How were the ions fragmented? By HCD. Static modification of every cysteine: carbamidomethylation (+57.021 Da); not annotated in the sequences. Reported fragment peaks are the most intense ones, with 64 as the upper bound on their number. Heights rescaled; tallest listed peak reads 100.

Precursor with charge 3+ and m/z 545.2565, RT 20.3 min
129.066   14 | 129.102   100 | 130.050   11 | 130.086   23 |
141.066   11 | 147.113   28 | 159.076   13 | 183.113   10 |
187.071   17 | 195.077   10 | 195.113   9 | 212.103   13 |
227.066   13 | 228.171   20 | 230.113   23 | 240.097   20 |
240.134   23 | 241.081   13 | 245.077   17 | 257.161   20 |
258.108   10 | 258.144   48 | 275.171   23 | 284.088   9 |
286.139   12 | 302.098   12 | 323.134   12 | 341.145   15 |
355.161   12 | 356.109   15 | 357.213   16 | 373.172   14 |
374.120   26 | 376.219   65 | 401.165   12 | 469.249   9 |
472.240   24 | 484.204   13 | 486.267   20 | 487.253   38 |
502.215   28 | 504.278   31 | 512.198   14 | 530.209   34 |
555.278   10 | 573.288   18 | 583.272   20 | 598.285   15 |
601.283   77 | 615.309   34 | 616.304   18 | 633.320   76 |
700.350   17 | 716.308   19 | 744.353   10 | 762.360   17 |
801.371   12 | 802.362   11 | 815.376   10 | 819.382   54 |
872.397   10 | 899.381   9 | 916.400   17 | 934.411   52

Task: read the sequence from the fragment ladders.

The precursor sits at m/z 545.2565 with charge 3+, so the neutral mass is 1632.748 Da.

y series, read from the C-terminus, starting from water plus a proton (19.018):
y1 147.113: +128.095 = K
y2 275.171: +128.058 = Q
y3 376.219: +101.048 = T
y4 504.278: +128.059 = Q
y5 633.320: +129.042 = E
y6 762.360: +129.040 = E
y7 819.382: +57.022 = G
y8 934.411: +115.029 = D
Intact peptide (MH+) less the final y ion: 699.34 = a gap of unknown composition

b series, reading in from the N-terminus, initial value a proton (1.007):
b2 228.171: +227.164 = a gap consistent with K + V
b3 357.213: +129.042 = E
b4 472.240: +115.027 = D
b5 601.283: +129.043 = E
b6 700.350: +99.067 = V
b7 815.376: +115.026 = D
b8 872.397: +57.021 = G

The steps fix <227.164>EDEVDGEEQTQK, where a mass stands for residues that they leave open.

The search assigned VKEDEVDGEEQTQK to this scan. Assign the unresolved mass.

Gap 227.164 -> VK (227.163)
The whole peptide comes to 1632.748 Da, against 1632.748 measured.

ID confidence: confident
Labelled peaks: 147.11 = y1; 275.17 = y2; 376.22 = y3; 504.28 = y4; 633.32 = y5; 762.36 = y6; 819.38 = y7; 934.41 = y8; 228.17 = b2; 357.21 = b3; 472.24 = b4; 601.28 = b5; 700.35 = b6; 815.38 = b7; 872.40 = b8; 129.10 = y1-H2O; 130.09 = y1-NH3; 257.16 = y2-H2O; 258.14 = y2-NH3; 486.27 = y4-H2O; 487.25 = y4-NH3; 615.31 = y5-H2O; 744.35 = y6-H2O; 373.17 = y6-NH3++; 801.37 = y7-H2O; 802.36 = y7-NH3; 916.40 = y8-H2O; 583.27 = b5-H2O; 573.29 = a5; 159.08 = int. GE-CO; 187.07 = int. GE; 212.10 = int. QT-H2O; 227.07 = int. ED-H2O; 230.11 = int. QT; 240.10 = int. EQ-H2O; 245.08 = int. ED; 258.11 = int. EQ; 284.09 = int. DGE-H2O; 302.10 = int. DGE; 356.11 = int. EDE-H2O; 374.12 = int. EDE; 401.17 = int. EVDG; 502.22 = int. KEDE